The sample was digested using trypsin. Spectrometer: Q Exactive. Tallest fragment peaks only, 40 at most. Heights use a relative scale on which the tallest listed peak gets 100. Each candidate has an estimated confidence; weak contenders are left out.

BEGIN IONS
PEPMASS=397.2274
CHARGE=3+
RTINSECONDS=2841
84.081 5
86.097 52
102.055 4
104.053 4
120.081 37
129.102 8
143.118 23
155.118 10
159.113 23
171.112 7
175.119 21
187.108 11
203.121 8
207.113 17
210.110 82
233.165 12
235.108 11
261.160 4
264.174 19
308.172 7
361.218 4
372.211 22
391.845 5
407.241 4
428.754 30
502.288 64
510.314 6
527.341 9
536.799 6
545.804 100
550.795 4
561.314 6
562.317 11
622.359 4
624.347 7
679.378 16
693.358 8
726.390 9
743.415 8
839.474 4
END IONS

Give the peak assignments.
175.119: y1 +R, 527.341: y4 +PVR, 264.174: y4^2+, 743.415: y6 +SE, 372.211: y6^2+, 428.754: y7^2+ +L, 502.288: y8^2+ +F, 545.804: y9^2+ +S, 187.108: b2 +VS, 510.314: y4-NH3, 726.390: y6-NH3, 839.474: y7-NH3, 536.799: y9-H2O^2+, 159.113: a2, 207.113: int(SF-CO), 233.165: int(FL-CO), 235.108: int(SF), 261.160: int(FL), 86.097: imm L/I, 102.055: imm E, 120.081: imm F

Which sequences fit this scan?
  VSFLSEPVRR - firm, 99%

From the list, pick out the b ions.
b2.

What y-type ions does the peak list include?
y1, y4, y6, y7, y8 and y9.